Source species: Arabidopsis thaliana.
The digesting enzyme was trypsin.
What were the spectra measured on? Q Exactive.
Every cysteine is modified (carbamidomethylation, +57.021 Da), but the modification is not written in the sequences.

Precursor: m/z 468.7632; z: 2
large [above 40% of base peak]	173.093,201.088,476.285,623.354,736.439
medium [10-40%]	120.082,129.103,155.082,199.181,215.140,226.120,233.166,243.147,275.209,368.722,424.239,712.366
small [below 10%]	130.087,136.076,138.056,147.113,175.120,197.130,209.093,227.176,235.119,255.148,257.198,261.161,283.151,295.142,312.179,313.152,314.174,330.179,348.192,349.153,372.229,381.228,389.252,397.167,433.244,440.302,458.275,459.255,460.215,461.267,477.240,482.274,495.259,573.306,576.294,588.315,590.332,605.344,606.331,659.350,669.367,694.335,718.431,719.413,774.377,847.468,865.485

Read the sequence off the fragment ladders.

With m/z 468.7632 and charge 2+, the precursor has a neutral mass of 935.512 Da.

Beginning at water plus a proton (19.018), read the y ions from the C-terminus:
y1 147.113: +128.095 = K
y2 275.209: +128.096 = K
y3 389.252: +114.043 = N
y4 476.285: +87.033 = S
y5 623.354: +147.069 = F
y6 736.439: +113.085 = L/I
y7 865.485: +129.046 = E
The whole peptide (MH+) lies 71.03 above the last y ion, matching A

b series, reading in from the N-terminus, initial value a proton (1.007):
b2 201.088: +200.081 = tentatively A + E, order unknown
b3 314.174: +113.086 = L/I

The spectrum matches AEIFSNKK, whose calculated mass is 935.508 Da. These steps cannot tell L from I.

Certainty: 99%
Marked peaks: y_1 +K (147.11), y_2 +K (275.21), y_3 +N (389.25), y_4 +S (476.29), y_5 +F (623.35), y_5²⁺ (312.18), y_6 +I (736.44), y_6²⁺ (368.72), y_7 +E (865.49), y_7²⁺ (433.24), b_2 +AE (201.09), b_3 +I (314.17), y_1-H2O (129.10), y_1-NH3 (130.09), y_2-H2O (257.20), y_3-NH3 (372.23), y_4-H2O (458.28), y_4-NH3 (459.26), y_5-H2O (605.34), y_5-NH3 (606.33), y_6-H2O (718.43), y_6-NH3 (719.41), y_7-H2O (847.47), y_7-H2O²⁺ (424.24), a_2 (173.09), internal IF-CO (233.17), internal NK (243.15), internal IF (261.16), internal SNK (330.18), internal IFS (348.19), internal FSN (349.15), internal EIFS (477.24), immonium F (120.08)